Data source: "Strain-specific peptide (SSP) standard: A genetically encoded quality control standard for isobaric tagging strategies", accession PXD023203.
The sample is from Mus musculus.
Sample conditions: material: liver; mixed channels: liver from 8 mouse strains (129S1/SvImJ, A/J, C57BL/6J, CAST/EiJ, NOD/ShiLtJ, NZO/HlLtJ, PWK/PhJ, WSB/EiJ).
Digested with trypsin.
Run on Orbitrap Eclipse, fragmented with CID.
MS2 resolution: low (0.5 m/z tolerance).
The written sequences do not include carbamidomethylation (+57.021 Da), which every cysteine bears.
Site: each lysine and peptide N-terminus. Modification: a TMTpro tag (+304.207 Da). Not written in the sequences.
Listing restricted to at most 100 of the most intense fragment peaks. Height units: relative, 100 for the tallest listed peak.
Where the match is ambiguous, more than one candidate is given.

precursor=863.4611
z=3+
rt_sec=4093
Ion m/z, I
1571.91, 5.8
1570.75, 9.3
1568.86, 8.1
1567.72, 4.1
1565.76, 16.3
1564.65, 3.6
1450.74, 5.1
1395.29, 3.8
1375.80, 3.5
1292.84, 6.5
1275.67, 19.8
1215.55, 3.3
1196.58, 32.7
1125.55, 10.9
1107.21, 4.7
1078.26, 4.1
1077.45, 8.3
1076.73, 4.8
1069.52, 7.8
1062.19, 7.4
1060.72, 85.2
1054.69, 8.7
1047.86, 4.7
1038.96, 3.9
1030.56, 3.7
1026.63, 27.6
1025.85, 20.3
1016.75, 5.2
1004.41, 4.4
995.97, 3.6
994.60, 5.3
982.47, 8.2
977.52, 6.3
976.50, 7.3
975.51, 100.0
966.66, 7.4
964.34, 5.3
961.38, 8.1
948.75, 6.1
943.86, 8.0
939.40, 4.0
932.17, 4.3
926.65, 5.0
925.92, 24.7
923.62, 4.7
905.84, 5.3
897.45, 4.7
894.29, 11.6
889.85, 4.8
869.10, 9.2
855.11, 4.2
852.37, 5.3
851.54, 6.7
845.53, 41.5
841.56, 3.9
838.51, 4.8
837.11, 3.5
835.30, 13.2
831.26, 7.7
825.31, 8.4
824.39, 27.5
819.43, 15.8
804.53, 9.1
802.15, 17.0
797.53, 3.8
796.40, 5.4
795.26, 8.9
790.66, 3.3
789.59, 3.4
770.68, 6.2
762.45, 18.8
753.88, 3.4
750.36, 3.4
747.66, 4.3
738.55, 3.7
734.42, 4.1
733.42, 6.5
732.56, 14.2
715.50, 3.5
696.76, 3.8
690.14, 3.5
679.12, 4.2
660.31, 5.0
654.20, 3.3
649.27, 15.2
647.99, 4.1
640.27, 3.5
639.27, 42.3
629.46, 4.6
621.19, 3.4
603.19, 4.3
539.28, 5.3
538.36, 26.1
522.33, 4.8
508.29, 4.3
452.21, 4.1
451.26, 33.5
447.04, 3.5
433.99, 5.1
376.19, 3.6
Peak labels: {"y1": 451.26, "y2": 538.36, "y3": 639.27, "y5": 795.26, "y7": 923.62, "y8": 994.60, "y13^2+": 732.56, "y15^2+": 845.53, "y16^2+": 894.29, "y20^2+": 1107.21, "b1": 376.19, "b5": 802.15, "b8": 1125.55, "b9": 1196.58, "b15^2+": 869.10, "b17^2+": 925.92, "b18^2+": 975.51, "b19^2+": 1025.85, "y6-NH3": 835.30, "y9-H2O": 1077.45, "b10-H2O": 1275.67, "b14-H2O^2+": 824.39, "b20-H2O^2+": 1060.72, "y1 isotope": 452.21, "y2 isotope": 539.28, "y3 isotope": 640.27, "y5 isotope": 796.40, "y9-H2O isotope": 1078.26}
Call: AAPT[Formyl]EPPEAPEATAAGGVTSK - good, 85%
Calculated monoisotopic mass: 2587.3627 Da
Matched intensity: 57%
Backbone bonds with an ion: 13 of 20
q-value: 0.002
From protein: Triokinase/FMN cyclase (Tkfc, Q8VC30)
Organism: Mus musculus